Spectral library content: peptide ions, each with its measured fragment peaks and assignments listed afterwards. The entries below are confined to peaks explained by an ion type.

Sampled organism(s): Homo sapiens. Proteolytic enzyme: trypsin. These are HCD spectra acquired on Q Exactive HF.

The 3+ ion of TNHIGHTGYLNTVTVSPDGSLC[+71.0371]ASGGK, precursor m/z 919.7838
201.123 6 int(TV)
348.188 7 y4
353.157 8 b3
419.223 9 y5
466.240 7 b4
491.230 8 b9++
531.747 12 y11++
547.769 7 b10++
575.262 10 y12++
593.271 16 y6
596.284 6 b11-NH3++
604.794 19 b11++
646.314 41 b12-H2O++
655.318 33 b12++
660.315 7 b6
695.849 12 b13-H2O++
696.350 15 b13-H2O++ isotope
704.851 10 b13++
705.353 10 b13++ isotope
746.371 42 b14-H2O++
755.375 19 b14++
795.901 9 b15-H2O++
796.395 10 b15-NH3++
818.381 7 b8
848.422 8 b16++
850.407 26 y9
965.441 12 y10
981.450 11 b9
1044.484 7 y11-H2O
1062.489 100 y11
1094.541 15 b10
1149.523 75 y12
1208.572 8 b11
1248.585 23 y13
1291.623 5 b12-H2O
1349.639 41 y14
1408.700 6 b13
Confidence: strong, 90%

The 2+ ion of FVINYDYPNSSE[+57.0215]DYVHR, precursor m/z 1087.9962
175.119 13 y1
219.149 19 a2
228.134 11 int(IN)
247.144 25 b2
250.119 3 int(NY-CO)
278.115 8 int(NY)
312.179 8 y2
360.229 5 b3
391.199 3 int(INY)
393.142 8 int(NYD)
411.249 4 y3
474.271 5 b4
506.225 9 int(INYD)
525.238 2 y8++
574.311 16 y4
630.783 6 y10++
637.338 5 b5
689.337 6 y5
712.306 5 y11++
735.332 3 b6-NH3
752.357 5 b6
875.399 4 y6
915.435 3 b7
962.430 8 y7
1049.471 8 y8
1163.509 8 y9
1242.558 5 y10-H2O
1243.539 8 y10-NH3
1260.562 100 y10
1423.627 33 y11
1538.655 27 y12
1701.718 12 y13
1815.777 14 y14
Confidence: strong, 90%